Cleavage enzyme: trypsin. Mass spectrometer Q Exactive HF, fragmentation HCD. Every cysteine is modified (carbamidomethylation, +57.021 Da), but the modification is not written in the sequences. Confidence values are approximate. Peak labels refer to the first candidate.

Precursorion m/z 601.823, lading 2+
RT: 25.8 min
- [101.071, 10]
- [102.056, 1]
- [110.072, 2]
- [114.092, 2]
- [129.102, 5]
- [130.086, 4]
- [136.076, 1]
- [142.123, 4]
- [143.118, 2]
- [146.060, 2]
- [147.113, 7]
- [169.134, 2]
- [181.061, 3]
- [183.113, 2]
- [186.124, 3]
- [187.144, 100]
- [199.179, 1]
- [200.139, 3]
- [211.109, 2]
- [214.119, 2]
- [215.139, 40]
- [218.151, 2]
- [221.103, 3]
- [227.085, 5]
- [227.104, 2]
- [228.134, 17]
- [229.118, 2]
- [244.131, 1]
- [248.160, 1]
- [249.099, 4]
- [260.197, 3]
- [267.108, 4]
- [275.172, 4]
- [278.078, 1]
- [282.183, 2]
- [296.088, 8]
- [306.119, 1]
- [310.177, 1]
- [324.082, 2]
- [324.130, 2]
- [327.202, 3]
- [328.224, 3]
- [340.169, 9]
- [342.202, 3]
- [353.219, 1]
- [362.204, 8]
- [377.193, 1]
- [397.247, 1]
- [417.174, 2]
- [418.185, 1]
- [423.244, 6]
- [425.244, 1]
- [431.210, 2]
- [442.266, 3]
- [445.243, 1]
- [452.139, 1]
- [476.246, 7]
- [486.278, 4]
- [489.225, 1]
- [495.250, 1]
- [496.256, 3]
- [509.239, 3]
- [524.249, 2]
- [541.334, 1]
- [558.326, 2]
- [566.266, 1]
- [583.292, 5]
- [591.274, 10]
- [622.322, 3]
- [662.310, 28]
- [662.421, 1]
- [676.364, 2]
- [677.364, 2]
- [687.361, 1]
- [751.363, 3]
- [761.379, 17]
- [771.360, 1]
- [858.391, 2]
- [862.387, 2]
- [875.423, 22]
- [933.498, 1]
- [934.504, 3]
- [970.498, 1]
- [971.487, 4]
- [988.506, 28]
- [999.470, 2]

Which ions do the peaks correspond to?
147.113 (y1) | 218.151 (y2) | 275.172 (y3) | 362.204 (y4) | 476.246 (y5) | 591.274 (y6) | 662.310 (y7) | 761.379 (y8) | 875.423 (y9) | 988.506 (y10) | 215.139 (b2) | 328.224 (b3) | 442.266 (b4) | 541.334 (b5) | 129.102 (y1-18) | 130.086 (y1-17) | 200.139 (y2-18) | 858.391 (y9-17) | 970.498 (y10-18) | 971.487 (y10-17) | 425.244 (b4-17) | 187.144 (a2) | 186.124 (NV-28 internal) | 214.119 (NV internal) | 228.134 (LN internal) | 327.202 (LNV internal)

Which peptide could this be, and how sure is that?
TILNVADNSGAK (0.99)

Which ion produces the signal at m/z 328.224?
m/z 328.224, ion b3, the first 3 residues (TIL), charge 1+.

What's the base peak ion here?
m/z 187.144 is labelled a2, which refers to the first 2 residues (TI), charge 1+, minus CO.

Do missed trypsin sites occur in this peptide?
No, none.